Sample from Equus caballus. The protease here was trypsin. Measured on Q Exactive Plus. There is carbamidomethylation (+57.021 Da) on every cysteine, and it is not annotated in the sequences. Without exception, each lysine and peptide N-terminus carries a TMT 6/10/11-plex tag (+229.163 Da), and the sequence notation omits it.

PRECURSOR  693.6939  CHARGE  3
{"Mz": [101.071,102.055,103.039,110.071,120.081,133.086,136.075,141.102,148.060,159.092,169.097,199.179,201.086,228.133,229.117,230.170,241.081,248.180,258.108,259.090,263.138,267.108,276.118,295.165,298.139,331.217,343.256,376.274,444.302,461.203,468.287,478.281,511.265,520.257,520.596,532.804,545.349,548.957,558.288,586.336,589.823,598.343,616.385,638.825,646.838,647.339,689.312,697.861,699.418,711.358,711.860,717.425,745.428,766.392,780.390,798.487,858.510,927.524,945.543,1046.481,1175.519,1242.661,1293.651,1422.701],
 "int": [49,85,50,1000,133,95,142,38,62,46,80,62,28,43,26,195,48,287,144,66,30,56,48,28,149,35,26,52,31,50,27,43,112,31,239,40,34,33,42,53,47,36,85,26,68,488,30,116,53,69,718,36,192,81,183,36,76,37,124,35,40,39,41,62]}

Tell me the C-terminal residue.
E (glutamate).

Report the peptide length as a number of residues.
A total of 17 residues.

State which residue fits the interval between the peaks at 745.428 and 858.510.
The two peaks differ by 113.082; this matches leucine or isoleucine (L/I), residue mass 113.084.

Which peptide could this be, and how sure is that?
- TITAELSPAEYVEAVQE, probability 0.99

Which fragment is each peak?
[(230.170, "whole tag"), (745.428, "b5"), (258.108, "y2-H2O"), (136.075, "immonium Y"), (945.543, "b7"), (616.385, "b4"), (102.055, "immonium E"), (858.510, "b6"), (259.090, "y2-NH3"), (148.060, "y1"), (101.071, "immonium Q"), (276.118, "y2"), (331.217, "b1"), (545.349, "b3"), (444.302, "b2")]

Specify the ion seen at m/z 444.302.
It is b2 at m/z 444.302: the first 2 residues (TI), charge 1+.

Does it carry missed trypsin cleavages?
Missed cleavages: none.

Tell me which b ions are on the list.
b1, b2, b3, b4, b5, b6 and b7.